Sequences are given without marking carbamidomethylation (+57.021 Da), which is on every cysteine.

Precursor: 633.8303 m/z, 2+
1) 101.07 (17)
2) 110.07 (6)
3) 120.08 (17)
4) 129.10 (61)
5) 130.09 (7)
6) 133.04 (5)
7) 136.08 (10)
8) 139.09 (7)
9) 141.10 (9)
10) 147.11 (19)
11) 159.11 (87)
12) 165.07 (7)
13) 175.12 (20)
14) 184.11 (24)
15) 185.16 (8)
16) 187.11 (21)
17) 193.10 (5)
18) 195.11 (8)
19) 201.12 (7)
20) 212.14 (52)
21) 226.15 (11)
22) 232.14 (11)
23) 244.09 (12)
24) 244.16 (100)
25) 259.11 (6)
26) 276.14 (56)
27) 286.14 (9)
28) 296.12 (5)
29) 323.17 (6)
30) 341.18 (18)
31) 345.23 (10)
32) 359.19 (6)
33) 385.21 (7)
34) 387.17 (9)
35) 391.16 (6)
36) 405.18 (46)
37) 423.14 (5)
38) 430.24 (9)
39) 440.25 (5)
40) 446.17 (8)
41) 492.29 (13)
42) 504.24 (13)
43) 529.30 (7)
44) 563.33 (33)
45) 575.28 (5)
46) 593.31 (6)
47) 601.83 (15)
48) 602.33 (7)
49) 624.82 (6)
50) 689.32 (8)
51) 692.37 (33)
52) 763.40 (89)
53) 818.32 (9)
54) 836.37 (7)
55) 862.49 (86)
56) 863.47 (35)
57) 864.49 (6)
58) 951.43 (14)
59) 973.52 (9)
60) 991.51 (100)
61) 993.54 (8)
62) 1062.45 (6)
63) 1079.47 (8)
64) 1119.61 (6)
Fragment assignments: 991.51 y9, 763.40 y7, 862.49 y8, 276.14 b2, 212.14 b2-64, 405.18 b3, 563.33 y5, 692.37 y6, 175.12 y1, 341.18 b3-64, 120.08 immonium F, 492.29 y4, 504.24 b4, 232.14 y2, 345.23 y3, 973.52 y9-18, 387.17 b3-18, 1119.61 y10, 624.82 precursor-18^2, 259.11 b2-17, 440.25 b4-64, 575.28 b5
Ranked matches:
1) M(ox)KEVAEAFLGR (prob. 99%)
Calculated monoisotopic mass: 1265.6438 Da
Mass error: +1.8 ppm
Intensity explained: 51%
Backbone bonds with an ion: 10 of 10
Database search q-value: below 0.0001
Observed mass: 1265.646 Da
Residues whose order the peaks leave open: none

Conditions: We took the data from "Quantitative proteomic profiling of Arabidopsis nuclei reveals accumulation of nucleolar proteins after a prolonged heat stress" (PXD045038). In terms of species, the sample is from Arabidopsis thaliana. Conditions of this sample: strain: Col-0; material: seedling nuclei; time: 15-day-old seedlings; medium: MS medium with 1% sucrose; extract: nuclear protein extract. Cleaved with trypsin. The spectra were recorded on Q Exactive Plus.